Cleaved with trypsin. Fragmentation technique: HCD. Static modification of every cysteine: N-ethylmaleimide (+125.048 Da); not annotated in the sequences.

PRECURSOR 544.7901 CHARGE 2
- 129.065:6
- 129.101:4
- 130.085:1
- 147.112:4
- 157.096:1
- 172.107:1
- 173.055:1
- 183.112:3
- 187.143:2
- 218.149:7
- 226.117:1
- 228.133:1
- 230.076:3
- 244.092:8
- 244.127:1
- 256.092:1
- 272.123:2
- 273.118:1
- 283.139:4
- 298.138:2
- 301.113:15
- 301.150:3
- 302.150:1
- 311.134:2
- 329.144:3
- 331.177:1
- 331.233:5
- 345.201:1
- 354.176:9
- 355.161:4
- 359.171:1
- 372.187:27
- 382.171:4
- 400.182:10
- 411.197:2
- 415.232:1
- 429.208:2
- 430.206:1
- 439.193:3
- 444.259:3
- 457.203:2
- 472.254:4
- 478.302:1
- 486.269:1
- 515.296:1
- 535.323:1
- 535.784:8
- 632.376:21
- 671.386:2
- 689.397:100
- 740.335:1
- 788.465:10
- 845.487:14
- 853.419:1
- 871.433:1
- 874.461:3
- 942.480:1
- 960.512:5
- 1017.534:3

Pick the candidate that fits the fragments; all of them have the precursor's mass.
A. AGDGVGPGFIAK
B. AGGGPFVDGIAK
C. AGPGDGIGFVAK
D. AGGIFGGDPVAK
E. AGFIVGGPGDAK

A.

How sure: 0.99
Fragment assignments: [(689.397, "y7"), (372.187, "a5"), (632.376, "y6"), (301.113, "b4"), (845.487, "y9"), (788.465, "y8"), (400.182, "b5"), (244.092, "b3"), (535.784, "parent-H2O++"), (218.149, "y2"), (129.065, "b2"), (960.512, "y10"), (331.233, "y3"), (382.171, "b5-H2O"), (147.112, "y1"), (129.101, "y1-H2O"), (230.076, "int GDG"), (329.144, "int GDGV"), (439.193, "b6-H2O"), (1017.534, "y11"), (429.208, "a6"), (272.123, "int DGV"), (457.203, "b6"), (740.335, "b9-H2O"), (157.096, "int GV"), (535.323, "y5"), (478.302, "y4"), (273.118, "a4"), (130.085, "y1-NH3"), (173.055, "int GD"), (853.419, "b10-H2O"), (302.150, "int PGF"), (345.201, "y7++"), (871.433, "b10"), (359.171, "int GPGF"), (486.269, "int PGFIA"), (415.232, "int PGFI")]